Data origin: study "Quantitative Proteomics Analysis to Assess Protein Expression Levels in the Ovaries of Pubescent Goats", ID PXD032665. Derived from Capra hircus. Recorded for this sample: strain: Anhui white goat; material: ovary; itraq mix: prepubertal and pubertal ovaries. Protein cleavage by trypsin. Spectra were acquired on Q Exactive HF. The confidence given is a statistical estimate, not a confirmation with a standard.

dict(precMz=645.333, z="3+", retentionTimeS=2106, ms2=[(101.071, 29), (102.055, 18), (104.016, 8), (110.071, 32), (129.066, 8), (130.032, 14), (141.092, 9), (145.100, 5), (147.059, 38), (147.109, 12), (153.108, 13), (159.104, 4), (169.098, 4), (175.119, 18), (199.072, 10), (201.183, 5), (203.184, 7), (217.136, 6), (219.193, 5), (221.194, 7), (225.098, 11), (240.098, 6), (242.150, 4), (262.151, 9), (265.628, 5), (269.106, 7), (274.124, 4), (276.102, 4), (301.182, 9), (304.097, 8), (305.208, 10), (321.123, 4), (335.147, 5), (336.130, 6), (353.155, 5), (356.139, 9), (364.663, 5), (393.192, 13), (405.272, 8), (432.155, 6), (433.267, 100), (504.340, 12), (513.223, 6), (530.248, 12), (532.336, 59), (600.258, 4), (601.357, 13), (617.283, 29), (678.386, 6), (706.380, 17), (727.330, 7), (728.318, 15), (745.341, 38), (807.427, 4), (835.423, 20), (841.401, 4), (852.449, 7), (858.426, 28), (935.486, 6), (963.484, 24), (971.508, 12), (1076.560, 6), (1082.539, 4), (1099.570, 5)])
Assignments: 101.071 imm. Q | 102.055 imm. E | 110.071 imm. H | 175.119 y1 | 225.098 int SH | 242.150 int QL | 262.151 y2 | 265.628 y4 2+ | 269.106 int HM | 274.124 int VC(+71.04) | 276.102 int C(+71.04)E-CO | 304.097 int C(+71.04)E | 335.147 int QSH-H2O | 353.155 int QSH | 356.139 int SHM | 364.663 y6-NH3 2+ | 393.192 y3 | 405.272 a1 | 432.155 int C(+71.04)EQ | 433.267 b1 | 504.340 a2 | 513.223 y4-NH3 | 530.248 y4 | 532.336 b2 | 600.258 y5-NH3 | 617.283 y5 | 678.386 a3 | 706.380 b3 | 727.330 y6-H2O | 728.318 y6-NH3 | 745.341 y6 | 807.427 a4 | 835.423 b4 | 841.401 y7-NH3 | 858.426 y7 | 935.486 a5 | 963.484 b5 | 971.508 y8 | 1076.560 b6 | 1082.539 y9-NH3 | 1099.570 y9
First choice: (+304.21)-QVC(+71.04)EQLIQSHMSR
Chance of being right: 90%
Modifications: an iTRAQ 8-plex tag on the N-terminus and propionamide on C3
Formula: C73[13C]7H136N25[15N]O25S2
Calculated monoisotopic mass: 1932.9817 Da
Matched intensity: 75%
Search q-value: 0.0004
Source protein: Collagen alpha-1(XIV) chain (COL14A1, A0A452FPV4)
Protein positions: 1601-1613
Protein's organism: Capra hircus
Neutral mass: 1932.977 Da
Order not fixed by the main ion series: none